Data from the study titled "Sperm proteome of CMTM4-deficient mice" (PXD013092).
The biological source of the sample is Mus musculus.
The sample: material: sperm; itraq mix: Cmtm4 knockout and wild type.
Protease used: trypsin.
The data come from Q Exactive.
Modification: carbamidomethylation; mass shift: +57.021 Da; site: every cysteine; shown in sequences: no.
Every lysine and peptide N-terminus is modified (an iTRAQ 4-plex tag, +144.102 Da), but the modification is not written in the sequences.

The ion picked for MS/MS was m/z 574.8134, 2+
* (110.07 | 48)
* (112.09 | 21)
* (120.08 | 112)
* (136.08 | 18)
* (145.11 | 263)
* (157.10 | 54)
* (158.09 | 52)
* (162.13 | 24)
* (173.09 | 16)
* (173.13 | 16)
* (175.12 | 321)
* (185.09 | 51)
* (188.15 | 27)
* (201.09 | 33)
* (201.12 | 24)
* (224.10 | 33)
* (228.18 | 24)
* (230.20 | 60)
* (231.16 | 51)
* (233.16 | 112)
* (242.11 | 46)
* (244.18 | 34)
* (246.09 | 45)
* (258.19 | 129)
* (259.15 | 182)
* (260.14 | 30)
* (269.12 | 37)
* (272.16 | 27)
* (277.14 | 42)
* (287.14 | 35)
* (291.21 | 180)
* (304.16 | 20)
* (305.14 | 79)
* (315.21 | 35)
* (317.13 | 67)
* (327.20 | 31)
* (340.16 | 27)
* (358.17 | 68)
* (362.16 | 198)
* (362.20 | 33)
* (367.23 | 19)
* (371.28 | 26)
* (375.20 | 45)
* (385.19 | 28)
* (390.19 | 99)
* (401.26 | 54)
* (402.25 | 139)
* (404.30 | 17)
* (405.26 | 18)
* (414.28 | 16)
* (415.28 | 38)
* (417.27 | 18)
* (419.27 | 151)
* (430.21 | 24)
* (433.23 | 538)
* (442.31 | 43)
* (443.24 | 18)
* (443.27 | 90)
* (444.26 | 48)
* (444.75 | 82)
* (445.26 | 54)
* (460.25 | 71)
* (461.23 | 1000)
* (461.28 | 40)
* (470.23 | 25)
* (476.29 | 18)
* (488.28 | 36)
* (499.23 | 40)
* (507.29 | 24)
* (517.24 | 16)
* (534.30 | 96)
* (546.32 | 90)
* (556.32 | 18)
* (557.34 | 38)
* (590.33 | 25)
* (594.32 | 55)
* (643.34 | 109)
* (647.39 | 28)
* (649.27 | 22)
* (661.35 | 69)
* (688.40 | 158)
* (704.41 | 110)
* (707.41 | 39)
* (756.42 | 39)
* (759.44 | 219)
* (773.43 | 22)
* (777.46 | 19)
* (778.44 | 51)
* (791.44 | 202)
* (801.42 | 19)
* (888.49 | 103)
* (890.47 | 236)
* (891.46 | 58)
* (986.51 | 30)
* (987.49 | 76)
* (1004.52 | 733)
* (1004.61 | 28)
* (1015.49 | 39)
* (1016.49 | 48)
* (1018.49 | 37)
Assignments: 175.12 is y(1) | 304.16 is y(2) | 375.20 is y(3) | 488.28 is y(4) | 688.40 is y(6) | 759.44 is y(7) | 890.47 is y(8) | 259.15 is b(1) | 390.19 is b(2) | 461.23 is b(3) | 661.35 is b(5) | 158.09 is y(1)-NH3 | 287.14 is y(2)-NH3 | 358.17 is y(3)-NH3 | 643.34 is b(5)-H2O | 756.42 is b(6)-H2O | 231.16 is a(1) | 362.20 is a(2) | 433.23 is a(3) | 272.16 is int. ALS | 112.09 is imm. R-NH3 | 145.11 is tag ion
Putative IDs:
- NMALSIAER | 99%
Mods: only the fixed ones; Monoisotopic mass: 1147.6141 Da; Error: -1.6 ppm; Intensity explained: 43%; Backbone bonds with an ion: 7 of 8; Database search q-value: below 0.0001